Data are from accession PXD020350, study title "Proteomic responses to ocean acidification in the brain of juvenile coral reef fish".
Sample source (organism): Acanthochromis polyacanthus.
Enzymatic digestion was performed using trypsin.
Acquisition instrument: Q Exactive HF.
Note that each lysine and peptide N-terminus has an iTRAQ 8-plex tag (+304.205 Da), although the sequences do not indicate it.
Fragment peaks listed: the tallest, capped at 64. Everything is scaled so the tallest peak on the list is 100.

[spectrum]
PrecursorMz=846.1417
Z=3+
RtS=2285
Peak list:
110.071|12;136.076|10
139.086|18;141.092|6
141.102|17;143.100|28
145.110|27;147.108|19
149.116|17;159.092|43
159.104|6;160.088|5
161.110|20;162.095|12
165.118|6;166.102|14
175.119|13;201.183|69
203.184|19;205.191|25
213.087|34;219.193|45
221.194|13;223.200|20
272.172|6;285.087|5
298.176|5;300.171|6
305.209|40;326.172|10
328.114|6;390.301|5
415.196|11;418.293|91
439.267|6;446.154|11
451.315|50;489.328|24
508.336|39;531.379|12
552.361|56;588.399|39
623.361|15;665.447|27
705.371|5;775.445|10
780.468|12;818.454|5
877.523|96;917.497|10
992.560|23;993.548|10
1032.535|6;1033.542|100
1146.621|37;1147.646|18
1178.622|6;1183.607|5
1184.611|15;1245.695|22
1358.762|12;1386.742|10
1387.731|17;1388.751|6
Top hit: IAVGSDADLVLWDPDLTK
Posterior probability: 50%
Alternatives: IAVGSDADLVLWDPDITK (prob. 50%)
Observed mass: 2535.403 Da
Annotated peaks (best match): 1033.542 [b8], 877.523 [y5], 418.293 [b1], 552.361 [y2], 451.315 [y1], 159.092 [Imm-W], 305.209 [intact tag], 588.399 [b3], 1146.621 [b9], 213.087 [internal DP], 665.447 [y3], 489.328 [b2], 992.560 [y6], 1245.695 [b10], 1358.762 [b11], 780.468 [y4], 415.196 [internal LWD], 328.114 [internal DPD], 1178.622 [y7], 439.267 [y5(2+)], 300.171 [internal LW], 272.172 [internal LW-CO], 390.301 [a1]